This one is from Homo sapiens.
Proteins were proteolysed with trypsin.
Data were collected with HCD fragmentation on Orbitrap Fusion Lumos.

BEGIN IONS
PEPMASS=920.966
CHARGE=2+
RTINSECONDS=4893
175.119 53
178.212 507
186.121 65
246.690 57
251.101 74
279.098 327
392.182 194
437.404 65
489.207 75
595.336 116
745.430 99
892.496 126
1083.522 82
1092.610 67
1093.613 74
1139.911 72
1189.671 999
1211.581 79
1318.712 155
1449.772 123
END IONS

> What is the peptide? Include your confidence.
#1 DYIMEPSIFNTLK(gg)R (confidence 0.99)

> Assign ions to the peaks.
[(1189.671, "y9"), (279.098, "b2"), (392.182, "b3"), (1318.712, "y10"), (892.496, "y6"), (595.336, "y9^2"), (745.430, "y5"), (251.101, "a2"), (1093.613, "y8 M+1"), (1092.610, "y8"), (175.119, "y1")]

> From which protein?
Negative elongation factor C/D (NELFCD, Q8IXH7), residues 55 to 68.

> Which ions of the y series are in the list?
y1, y5, y6, y8, y9 and y10.